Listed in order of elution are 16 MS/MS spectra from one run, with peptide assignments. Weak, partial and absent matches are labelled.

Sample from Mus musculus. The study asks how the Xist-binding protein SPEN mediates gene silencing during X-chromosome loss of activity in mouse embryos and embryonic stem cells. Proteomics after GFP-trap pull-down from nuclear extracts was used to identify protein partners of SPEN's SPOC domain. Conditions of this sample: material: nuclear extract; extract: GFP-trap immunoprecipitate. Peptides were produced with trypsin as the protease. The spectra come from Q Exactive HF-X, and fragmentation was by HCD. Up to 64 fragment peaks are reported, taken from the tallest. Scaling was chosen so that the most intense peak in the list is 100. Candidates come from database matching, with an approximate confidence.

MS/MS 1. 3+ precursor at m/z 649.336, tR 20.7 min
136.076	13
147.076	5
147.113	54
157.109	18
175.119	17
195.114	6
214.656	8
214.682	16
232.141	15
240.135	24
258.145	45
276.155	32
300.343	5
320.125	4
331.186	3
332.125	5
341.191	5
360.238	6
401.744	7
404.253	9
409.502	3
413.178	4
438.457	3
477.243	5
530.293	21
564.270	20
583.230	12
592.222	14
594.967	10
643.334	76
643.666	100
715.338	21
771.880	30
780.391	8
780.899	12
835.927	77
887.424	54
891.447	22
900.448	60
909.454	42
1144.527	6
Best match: RPGSVSSTDQERELKEK
Est. probability: 0.90
Mods: none
Chemical formula: C79H136N26O31
Backbone bonds with an ion: 6 of 16
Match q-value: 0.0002
Protein: Probable E3 ubiquitin-protein ligase IRF2BPL (Irf2bpl, Q8K3X4)
Species: Mus musculus
Precursor neutral mass: 1944.986 Da
Fragment assignments: y1 (147.11); y2-H2O (258.15); y2 (276.16); y6++ (401.74); y3 (404.25); y8++ (530.29); precursor-H2O+++ (643.33); precursor-NH3+++ (643.67); b13++ (715.34); b14++ (771.88); b15++ (835.93); b9 (887.42); b16-H2O++ (891.45); b16++ (900.45); b11 (1144.53)

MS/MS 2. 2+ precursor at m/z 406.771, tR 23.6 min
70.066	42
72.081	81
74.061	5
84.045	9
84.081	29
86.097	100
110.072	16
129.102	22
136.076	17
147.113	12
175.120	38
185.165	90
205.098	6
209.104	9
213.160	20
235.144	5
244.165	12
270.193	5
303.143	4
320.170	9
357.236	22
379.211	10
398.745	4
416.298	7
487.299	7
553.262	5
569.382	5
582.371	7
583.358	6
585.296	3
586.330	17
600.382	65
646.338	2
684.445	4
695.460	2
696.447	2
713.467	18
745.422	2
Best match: VILRSPK
Est. probability: 0.99
Mods: none
Chemical formula: C37H69N11O9
Backbone bonds with an ion: 5 of 6
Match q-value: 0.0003
Protein: Myb-binding protein 1A (Mybbp1a, Q7TPV4)
Species: Mus musculus
Precursor neutral mass: 811.527 Da
Fragment assignments: imm. P (70.07); imm. V (72.08); imm. K-NH3 (84.08); imm. L/I (86.10); y1-H2O (129.10); y1 (147.11); a2 (185.17); b2 (213.16); y2 (244.17); LR internal (270.19); y6++ (357.24); y4 (487.30); b5 (569.38); y5-H2O (582.37); y5-NH3 (583.36); y5 (600.38); y6-H2O (695.46); y6-NH3 (696.45); y6 (713.47)

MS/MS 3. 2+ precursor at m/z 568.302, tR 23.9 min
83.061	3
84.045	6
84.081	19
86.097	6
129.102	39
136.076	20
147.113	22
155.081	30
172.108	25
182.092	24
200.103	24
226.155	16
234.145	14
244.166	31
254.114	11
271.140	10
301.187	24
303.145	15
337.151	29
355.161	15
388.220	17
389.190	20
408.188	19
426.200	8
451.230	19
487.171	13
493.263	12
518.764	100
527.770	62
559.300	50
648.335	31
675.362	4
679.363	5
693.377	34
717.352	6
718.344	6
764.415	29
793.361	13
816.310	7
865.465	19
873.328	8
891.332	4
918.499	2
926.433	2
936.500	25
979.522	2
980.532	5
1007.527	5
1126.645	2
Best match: QAATALSTGTSK
Est. probability: 0.99
Mods: none
Chemical formula: C46H82N14O19
Backbone bonds with an ion: 7 of 11
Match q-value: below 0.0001
Protein: E3 ubiquitin-protein ligase SIAH1B (Siah1b, Q06985)
Species: Mus musculus
Precursor neutral mass: 1134.589 Da
Fragment assignments: imm. Q-NH3 (84.05); imm. K-NH3 (84.08); imm. L/I (86.10); y1-H2O (129.10); y1 (147.11); a2 (172.11); b2-H2O (182.09); b2 (200.10); y2 (234.15); b3-NH3 (254.11); b3 (271.14); b4-NH3 (355.16); b5-NH3 (426.20); y5 (493.26); precursor-H2O++ (559.30); y7-H2O (675.36); y7 (693.38); y8 (764.42); y9 (865.47); y10 (936.50)

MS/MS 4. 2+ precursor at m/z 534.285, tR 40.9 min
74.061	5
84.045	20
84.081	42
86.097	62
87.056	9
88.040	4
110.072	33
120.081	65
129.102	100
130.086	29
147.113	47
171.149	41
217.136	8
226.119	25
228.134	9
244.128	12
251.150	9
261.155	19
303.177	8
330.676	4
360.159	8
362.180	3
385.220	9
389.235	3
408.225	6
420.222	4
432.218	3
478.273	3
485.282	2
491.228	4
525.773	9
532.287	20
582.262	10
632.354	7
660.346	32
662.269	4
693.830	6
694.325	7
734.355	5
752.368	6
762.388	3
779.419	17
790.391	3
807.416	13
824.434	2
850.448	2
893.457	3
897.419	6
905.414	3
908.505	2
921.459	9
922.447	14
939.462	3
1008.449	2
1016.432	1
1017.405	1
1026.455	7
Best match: RDLFQFNK
Est. probability: 0.99
Mods: none
Chemical formula: C49H74N14O13
Backbone bonds with an ion: 5 of 7
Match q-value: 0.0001
Protein: LLGL scribble cell polarity complex component 2 (Llgl2, Q3TJ91)
Species: Mus musculus
Precursor neutral mass: 1066.555 Da
Fragment assignments: imm. Q-NH3 (84.05); imm. K-NH3 (84.08); imm. L/I (86.10); imm. N (87.06); imm. D (88.04); imm. F (120.08); y1-H2O (129.10); y1-NH3 (130.09); y1 (147.11); y2-NH3 (244.13); y2 (261.16); b5++ (330.68); b3 (385.22); y3 (408.23); precursor-NH3++ (525.77); b4 (532.29); a5 (632.35); b5 (660.35); a6 (779.42); b6-NH3 (790.39); b6 (807.42); y7-H2O (893.46); b7 (921.46)

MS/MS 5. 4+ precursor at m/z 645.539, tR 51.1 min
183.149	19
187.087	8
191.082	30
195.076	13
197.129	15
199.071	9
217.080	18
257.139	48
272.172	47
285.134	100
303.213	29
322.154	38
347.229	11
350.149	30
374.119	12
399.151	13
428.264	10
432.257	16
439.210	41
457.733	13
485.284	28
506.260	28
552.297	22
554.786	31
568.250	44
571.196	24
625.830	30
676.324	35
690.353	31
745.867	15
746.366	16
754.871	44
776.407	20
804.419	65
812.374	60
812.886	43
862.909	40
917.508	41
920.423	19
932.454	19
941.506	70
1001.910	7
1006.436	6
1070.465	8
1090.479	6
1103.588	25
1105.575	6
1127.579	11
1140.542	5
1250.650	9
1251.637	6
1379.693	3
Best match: HFPGEDGDTDEEFWIKEDEKR
Est. probability: 0.99
Mods: none
Chemical formula: C113H159N29O41
Backbone bonds with an ion: 14 of 20
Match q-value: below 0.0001
Protein: Chromatin remodeling regulator CECR2 (Cecr2, E9Q2Z1)
Species: Mus musculus
Precursor neutral mass: 2578.127 Da
Fragment assignments: DT-H2O internal (199.07); DT internal (217.08); a2 (257.14); b2 (285.13); y2 (303.21); DEE internal (374.12); PGED internal (399.15); WIK internal (428.26); y3 (432.26); b4 (439.21); y8++ (552.30); b5 (568.25); PGEDGD internal (571.20); y9++ (625.83); y5 (676.32); y10++ (690.35); y11-H2O++ (745.87); y11-NH3++ (746.37); y11++ (754.87); y6 (804.42); y13++ (862.91); y7 (917.51); y14++ (920.42); y16++ (1006.44); y18-H2O++ (1090.48); y8 (1103.59); y9 (1250.65); y10 (1379.69)

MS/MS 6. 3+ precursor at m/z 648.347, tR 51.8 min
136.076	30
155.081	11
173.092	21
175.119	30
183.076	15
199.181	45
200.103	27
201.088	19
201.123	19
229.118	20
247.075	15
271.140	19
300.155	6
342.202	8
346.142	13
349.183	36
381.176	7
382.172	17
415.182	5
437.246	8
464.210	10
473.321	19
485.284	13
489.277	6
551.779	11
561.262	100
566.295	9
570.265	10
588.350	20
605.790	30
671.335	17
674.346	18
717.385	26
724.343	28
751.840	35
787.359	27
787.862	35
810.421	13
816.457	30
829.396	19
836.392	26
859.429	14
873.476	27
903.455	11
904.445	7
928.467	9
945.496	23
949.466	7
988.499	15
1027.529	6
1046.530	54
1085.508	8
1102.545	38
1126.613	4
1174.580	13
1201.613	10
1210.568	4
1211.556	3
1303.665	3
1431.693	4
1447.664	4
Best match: IIDAVEKQPLSSNMIER
Est. probability: 0.90
Mods: none
Chemical formula: C83H143N23O28S
Backbone bonds with an ion: 5 of 16
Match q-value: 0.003
Protein: DNA polymerase epsilon subunit 2 (Pole2, O54956)
Species: Mus musculus
Precursor neutral mass: 1942.019 Da
Fragment assignments: y1 (175.12); a2 (199.18); b3 (342.20); y7 (836.39); y9 (1046.53); y10 (1174.58)
Apparently also in the isolation window: EAAQVDMVNDGVEDLRGK, charge 3, m/z 649.31; its peaks: b2 (201.09); y4 (473.32); y5 (588.35); y6 (717.39); y7 (816.46); y8 (873.48); y9 (988.50); y10 (1102.55); y11 (1201.61)

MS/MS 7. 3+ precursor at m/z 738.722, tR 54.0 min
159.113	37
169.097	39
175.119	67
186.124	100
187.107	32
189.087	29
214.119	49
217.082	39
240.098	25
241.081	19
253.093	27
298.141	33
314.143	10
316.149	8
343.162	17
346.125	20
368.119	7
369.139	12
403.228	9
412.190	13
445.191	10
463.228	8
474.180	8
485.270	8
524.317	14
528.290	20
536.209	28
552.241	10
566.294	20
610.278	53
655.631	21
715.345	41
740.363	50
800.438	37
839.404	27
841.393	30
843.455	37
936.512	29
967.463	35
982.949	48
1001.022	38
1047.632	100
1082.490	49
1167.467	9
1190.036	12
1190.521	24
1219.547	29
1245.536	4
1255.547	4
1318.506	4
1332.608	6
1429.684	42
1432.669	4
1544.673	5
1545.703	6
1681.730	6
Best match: NVESVSPESTHPPVLLPGQAR
Est. probability: 0.90
Mods: none
Chemical formula: C96H156N28O32
Backbone bonds with an ion: 6 of 20
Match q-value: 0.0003
Precursor neutral mass: 2213.144 Da
Fragment assignments: y1 (175.12); a2 (186.12); b2 (214.12); b3 (343.16); y10++ (524.32); y5 (528.29); PESTH internal (552.24); y16++ (843.46); y18++ (936.51); y19++ (1001.02); y10 (1047.63)
Apparently also in the isolation window: VSEEQGQDNPADHDPIHDQSWYLDR, charge 4, m/z 738.58; its peaks: b2 (187.11); b3 (316.15); y3 (403.23); b4 (445.19); y4 (566.29); y6 (839.40); y7 (967.46); y8 (1082.49); y9 (1219.55); y11 (1429.68)

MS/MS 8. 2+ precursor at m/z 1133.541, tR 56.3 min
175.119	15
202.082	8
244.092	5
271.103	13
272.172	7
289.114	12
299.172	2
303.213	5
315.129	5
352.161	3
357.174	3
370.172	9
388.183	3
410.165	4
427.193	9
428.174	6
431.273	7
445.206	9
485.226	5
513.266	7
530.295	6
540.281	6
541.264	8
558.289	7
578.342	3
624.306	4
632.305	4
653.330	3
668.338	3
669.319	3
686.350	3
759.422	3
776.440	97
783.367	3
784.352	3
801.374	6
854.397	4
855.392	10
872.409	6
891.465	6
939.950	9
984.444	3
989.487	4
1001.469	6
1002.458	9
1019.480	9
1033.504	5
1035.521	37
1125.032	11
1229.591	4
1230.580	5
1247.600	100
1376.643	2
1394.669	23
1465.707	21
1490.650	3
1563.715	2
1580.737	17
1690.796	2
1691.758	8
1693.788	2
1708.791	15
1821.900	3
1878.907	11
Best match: SNSVGIQDAFPDGSDPTFQKR
Est. probability: 0.99
Mods: none
Chemical formula: C97H148N28O35
Backbone bonds with an ion: 16 of 20
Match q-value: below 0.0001
Protein: AT-rich interactive domain-containing protein 1A (Arid1a, A2BH40)
Species: Mus musculus
Precursor neutral mass: 2265.067 Da
Fragment assignments: y1 (175.12); b2 (202.08); QD internal (244.09); b3-H2O (271.10); b3 (289.11); GIQ internal (299.17); y2 (303.21); QDA internal (315.13); b4-H2O (370.17); b4 (388.18); b5-H2O (427.19); b5-NH3 (428.17); y3 (431.27); b5 (445.21); a6 (530.30); b6-H2O (540.28); b6-NH3 (541.26); b6 (558.29); y4 (578.34); y11++ (624.31); b7-H2O (668.34); b7-NH3 (669.32); b7 (686.35); y6-NH3 (759.42); y6 (776.44); b8-H2O (783.37); b8-NH3 (784.35); b8 (801.37); b9-H2O (854.40); b9-NH3 (855.39); b9 (872.41); y7 (891.47); y17++ (939.95); y18++ (989.49); b10-H2O (1001.47); b10-NH3 (1002.46); b10 (1019.48); y9 (1035.52); precursor-NH3++ (1125.03); y11-H2O (1229.59); y11-NH3 (1230.58); y11 (1247.60); y12 (1394.67); y13 (1465.71); b15 (1490.65); y14-NH3 (1563.72); y14 (1580.74); y15-H2O (1690.80); y15-NH3 (1691.76); y15 (1708.79); y17 (1878.91)

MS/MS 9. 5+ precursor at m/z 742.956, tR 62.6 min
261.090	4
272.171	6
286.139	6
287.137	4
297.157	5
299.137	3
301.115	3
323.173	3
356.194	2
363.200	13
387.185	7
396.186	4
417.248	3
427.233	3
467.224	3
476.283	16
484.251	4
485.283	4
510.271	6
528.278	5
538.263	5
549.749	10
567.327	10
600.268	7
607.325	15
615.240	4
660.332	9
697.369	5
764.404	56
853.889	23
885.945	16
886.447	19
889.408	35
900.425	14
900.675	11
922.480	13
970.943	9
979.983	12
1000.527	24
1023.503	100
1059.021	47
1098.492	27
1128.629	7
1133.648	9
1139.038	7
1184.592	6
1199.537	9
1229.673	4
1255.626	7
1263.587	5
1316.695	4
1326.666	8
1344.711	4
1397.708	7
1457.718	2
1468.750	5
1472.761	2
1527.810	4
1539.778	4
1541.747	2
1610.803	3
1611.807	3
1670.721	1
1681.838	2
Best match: LDGQTPHDERQDSINAYNEPNSTKFVFMLSTR
Est. probability: 0.90
Mods: none
Chemical formula: C159H244N46O55S
Backbone bonds with an ion: 13 of 31
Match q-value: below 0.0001
Protein: SWI/SNF-related matrix-associated actin-dependent regulator of chromatin subfamily A member 5 (Smarca5, Q91ZW3)
Species: Mus musculus
Precursor neutral mass: 3709.744 Da
Fragment assignments: b3 (286.14); GQT internal (287.14); PNS internal (299.14); DGQ internal (301.12); y3 (363.20); b4-H2O (396.19); y7++ (427.23); y4 (476.28); PNSTK internal (528.28); y5 (607.33); y13++ (764.40); b15++ (853.89); y15++ (885.95); y15++ M+1 (886.45); b16++ (889.41); b17++ (970.94); y8 (1000.53); y9 (1128.63); y10 (1229.67); y11 (1316.70); y13 (1527.81)

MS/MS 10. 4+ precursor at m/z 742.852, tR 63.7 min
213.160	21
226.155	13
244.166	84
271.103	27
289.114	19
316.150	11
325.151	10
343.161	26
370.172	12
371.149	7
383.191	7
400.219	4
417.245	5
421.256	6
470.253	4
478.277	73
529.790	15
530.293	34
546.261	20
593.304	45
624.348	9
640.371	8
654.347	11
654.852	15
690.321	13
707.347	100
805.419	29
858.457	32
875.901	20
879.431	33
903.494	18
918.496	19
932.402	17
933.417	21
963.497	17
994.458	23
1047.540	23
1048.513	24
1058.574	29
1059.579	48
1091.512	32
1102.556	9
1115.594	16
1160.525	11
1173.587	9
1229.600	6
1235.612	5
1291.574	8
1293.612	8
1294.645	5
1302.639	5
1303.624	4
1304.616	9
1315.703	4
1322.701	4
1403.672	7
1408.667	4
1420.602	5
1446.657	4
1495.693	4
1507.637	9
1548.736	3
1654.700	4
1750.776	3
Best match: VLGEAGLSETNFSEMTEATDYVHKDPK
Est. probability: 0.90
Mods: none
Chemical formula: C128H198N32O47S
Backbone bonds with an ion: 10 of 26
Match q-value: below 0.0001
Protein: SWI/SNF-related matrix-associated actin-dependent regulator of chromatin subfamily A-like protein 1 (Smarcal1, Q8BJL0)
Species: Mus musculus
Precursor neutral mass: 2967.379 Da
Fragment assignments: b2 (213.16); y2-H2O (226.16); y2 (244.17); b5 (470.25); y5 (624.35); b7 (640.37); y15++ (875.90); y9 (1102.56); y10 (1173.59); y11 (1302.64); y12 (1403.67); y15 (1750.78)

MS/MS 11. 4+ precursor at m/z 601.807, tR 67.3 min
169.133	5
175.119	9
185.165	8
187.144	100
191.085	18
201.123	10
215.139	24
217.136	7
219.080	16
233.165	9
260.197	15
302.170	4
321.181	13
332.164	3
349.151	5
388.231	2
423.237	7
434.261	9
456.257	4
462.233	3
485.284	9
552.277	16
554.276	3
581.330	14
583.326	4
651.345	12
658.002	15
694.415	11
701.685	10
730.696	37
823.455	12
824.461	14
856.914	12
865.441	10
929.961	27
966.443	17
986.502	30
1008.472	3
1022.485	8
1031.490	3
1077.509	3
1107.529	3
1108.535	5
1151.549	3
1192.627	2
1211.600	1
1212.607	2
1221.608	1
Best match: TLSMIEEEIRAAQEREEELK
Est. probability: 0.90
Mods: none
Chemical formula: C100H170N28O38S
Backbone bonds with an ion: 6 of 19
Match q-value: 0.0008
Protein: PALM2-AKAP2 fusion protein (Pakap, O54931)
Species: Mus musculus
Precursor neutral mass: 2403.199 Da
Fragment assignments: a2 (187.14); SM-CO internal (191.09); LS internal (201.12); b2 (215.14); SM internal (219.08); y2 (260.20); b3 (302.17); LSM internal (332.16); y16+++ (658.00); y17+++ (701.69); y18+++ (730.70); y14++ (865.44); y15++ (929.96); y16++ (986.50)
Apparently also in the isolation window: SGGFIKDSSVELFLSSK, charge 3, m/z 600.98; its peaks: b4 (349.15); y4 (434.26); b5 (462.23); y5 (581.33); y6 (694.42); y7 (823.46); b11 (1107.53)

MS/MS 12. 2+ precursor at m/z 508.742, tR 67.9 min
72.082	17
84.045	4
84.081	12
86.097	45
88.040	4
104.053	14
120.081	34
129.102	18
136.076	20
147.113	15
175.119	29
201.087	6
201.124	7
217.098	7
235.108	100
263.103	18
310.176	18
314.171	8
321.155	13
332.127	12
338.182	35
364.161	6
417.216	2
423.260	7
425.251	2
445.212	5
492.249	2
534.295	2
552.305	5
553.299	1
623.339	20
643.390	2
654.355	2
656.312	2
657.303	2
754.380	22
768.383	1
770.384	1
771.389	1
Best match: DFMAELYK
Est. probability: 0.99
Mods: none
Chemical formula: C47H69N9O14S
Backbone bonds with an ion: 6 of 7
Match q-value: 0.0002
Protein: ATP-dependent DNA helicase DDX11 (Ddx11, Q6AXC6)
Species: Mus musculus
Precursor neutral mass: 1015.469 Da
Fragment assignments: imm. E-H2O (84.05); imm. K-NH3 (84.08); imm. L/I (86.10); a1 (88.04); imm. M (104.05); imm. F (120.08); y1-H2O (129.10); imm. Y (136.08); y1 (147.11); AE internal (201.09); a2 (235.11); b2 (263.10); y2 (310.18); AEL internal (314.17); MAE internal (332.13); y3 (423.26); MAEL internal (445.21); y4-H2O (534.30); y4 (552.31); y5 (623.34); y6 (754.38)

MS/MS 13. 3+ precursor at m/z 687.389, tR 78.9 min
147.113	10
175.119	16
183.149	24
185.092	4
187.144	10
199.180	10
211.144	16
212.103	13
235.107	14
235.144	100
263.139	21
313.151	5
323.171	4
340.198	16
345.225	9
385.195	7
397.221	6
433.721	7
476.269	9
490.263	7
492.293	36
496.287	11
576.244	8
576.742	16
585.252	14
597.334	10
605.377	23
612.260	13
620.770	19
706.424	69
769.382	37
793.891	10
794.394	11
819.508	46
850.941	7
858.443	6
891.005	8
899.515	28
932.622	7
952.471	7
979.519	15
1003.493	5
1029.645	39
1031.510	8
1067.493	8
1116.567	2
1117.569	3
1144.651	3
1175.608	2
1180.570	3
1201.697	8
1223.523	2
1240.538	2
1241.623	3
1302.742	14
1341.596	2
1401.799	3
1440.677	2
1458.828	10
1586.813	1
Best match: YVPNKGVTGDPLLTLFVAR
Est. probability: 0.99
Mods: none
Chemical formula: C96H154N24O26
Backbone bonds with an ion: 12 of 18
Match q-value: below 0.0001
Protein: U11/U12 small nuclear ribonucleoprotein 35 kDa protein (Snrnp35, Q9D384)
Species: Mus musculus
Precursor neutral mass: 2059.145 Da
Fragment assignments: y1 (175.12); PL-CO internal (183.15); PL internal (211.14); PN internal (212.10); a2 (235.14); b2 (263.14); PNK internal (340.20); y3 (345.23); PNKG internal (397.22); y4 (492.29); PNKGV internal (496.29); PNKGVT internal (597.33); y5 (605.38); y6 (706.42); y7 (819.51); y17-NH3++ (891.01); y17++ (899.52); y9 (1029.65); b10 (1031.51); y11 (1201.70); y12 (1302.74); y13 (1401.80); y14 (1458.83)
Apparently also in the isolation window: QYSHHSSVQDAISQLDSELM[Oxidation]DITK, charge 4, m/z 687.83; its peaks: y1 (147.11); y4 (476.27); y8 (952.47); y9 (1067.49); y10 (1180.57); b11 (1240.54)

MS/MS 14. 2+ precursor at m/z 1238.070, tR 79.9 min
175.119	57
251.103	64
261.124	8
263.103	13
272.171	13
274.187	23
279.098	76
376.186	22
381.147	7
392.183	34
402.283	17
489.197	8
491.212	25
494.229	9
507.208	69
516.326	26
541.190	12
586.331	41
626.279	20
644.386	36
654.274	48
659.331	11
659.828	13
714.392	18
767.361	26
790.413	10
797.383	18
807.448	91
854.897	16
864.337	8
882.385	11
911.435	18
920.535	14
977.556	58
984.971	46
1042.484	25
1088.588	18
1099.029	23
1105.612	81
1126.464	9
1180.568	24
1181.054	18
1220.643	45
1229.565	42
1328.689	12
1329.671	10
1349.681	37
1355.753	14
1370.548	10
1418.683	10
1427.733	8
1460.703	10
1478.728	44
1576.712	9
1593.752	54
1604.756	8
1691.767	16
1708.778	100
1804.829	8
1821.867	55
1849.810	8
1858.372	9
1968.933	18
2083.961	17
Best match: DYLDFLDDEEDQGIYQNKVR
Est. probability: 0.99
Mods: none
Chemical formula: C108H159N27O40
Backbone bonds with an ion: 19 of 19
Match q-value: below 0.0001
Protein: DNA replication licensing factor MCM3 (Mcm3, P25206)
Species: Mus musculus
Precursor neutral mass: 2474.125 Da
Fragment assignments: y1 (175.12); a2 (251.10); DF internal (263.10); y2 (274.19); b2 (279.10); LDF internal (376.19); b3 (392.18); y3 (402.28); b4-H2O (489.20); DFLD internal (491.21); b4 (507.21); y4 (516.33); a5 (626.28); y5 (644.39); b5 (654.27); b6 (767.36); y13++ (797.38); y6 (807.45); y14++ (854.90); b7 (882.39); y15++ (911.44); y7 (920.54); y8 (977.56); y16++ (984.97); y17++ (1042.48); y9-NH3 (1088.59); y18++ (1099.03); y9 (1105.61); b9 (1126.46); y19++ (1180.57); y10 (1220.64); precursor-NH3++ (1229.57); y11 (1349.68); y12-H2O (1460.70); y12 (1478.73); y13 (1593.75); y14-NH3 (1691.77); y14 (1708.78); y15-NH3 (1804.83); y15 (1821.87); y16 (1968.93); y17 (2083.96)

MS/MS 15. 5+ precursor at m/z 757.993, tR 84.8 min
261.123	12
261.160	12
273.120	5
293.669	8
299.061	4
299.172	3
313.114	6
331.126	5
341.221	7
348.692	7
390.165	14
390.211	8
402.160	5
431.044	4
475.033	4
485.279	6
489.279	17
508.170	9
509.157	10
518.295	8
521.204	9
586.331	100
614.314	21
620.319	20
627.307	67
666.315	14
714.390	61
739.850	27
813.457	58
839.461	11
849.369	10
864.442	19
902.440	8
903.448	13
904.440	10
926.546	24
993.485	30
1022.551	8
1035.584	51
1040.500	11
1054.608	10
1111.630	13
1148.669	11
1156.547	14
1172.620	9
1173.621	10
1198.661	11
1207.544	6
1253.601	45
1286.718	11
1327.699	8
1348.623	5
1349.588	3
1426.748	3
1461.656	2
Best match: AALQHAHAHSSGYFITQDSAFGNLILPVLPRLDPE
Est. probability: 0.60
Precursor neutral mass: 3784.929 Da
Fragment assignments: y9++ (518.30); b13++ (666.32); b14++ (739.85); y7 (839.46); b17-NH3++ (902.44); y9 (1035.58); y10 (1148.67); b14-NH3 (1461.66)
Apparently also in the isolation window: IFPYEMLMVTNR, charge 2, m/z 757.38; its peaks: b2 (261.16); y3 (390.21); y4 (489.28); y5 (620.32); y7 (864.44); y8 (993.49); y9 (1156.55); y10 (1253.60)

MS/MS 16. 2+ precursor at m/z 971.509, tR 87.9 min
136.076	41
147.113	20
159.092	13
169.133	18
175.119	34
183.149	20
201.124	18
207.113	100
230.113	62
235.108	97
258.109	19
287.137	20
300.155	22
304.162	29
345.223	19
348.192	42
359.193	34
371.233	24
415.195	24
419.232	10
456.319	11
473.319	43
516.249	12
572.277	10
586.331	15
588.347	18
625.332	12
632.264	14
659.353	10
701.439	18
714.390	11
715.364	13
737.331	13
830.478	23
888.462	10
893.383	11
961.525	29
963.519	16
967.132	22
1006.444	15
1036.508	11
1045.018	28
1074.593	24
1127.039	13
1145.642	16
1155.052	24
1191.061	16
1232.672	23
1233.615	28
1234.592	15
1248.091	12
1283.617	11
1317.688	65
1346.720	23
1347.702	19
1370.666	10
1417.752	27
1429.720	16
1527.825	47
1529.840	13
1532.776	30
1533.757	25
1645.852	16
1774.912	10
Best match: TQGQPLPGTVLIENLCMK
Est. probability: 0.90
Mods: none
Chemical formula: C84H144N22O26S2
Backbone bonds with an ion: 6 of 17
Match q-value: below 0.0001
Protein: ATP-dependent DNA helicase DDX11 (Ddx11, Q6AXC6)
Species: Mus musculus
Precursor neutral mass: 1941.003 Da
Fragment assignments: y1 (147.11); b2 (230.11); b3 (287.14); b4 (415.20); b6 (625.33); y12++ (659.35); y6 (737.33); b10-H2O (961.53); b11-H2O (1074.59); y12 (1317.69); y14 (1527.83)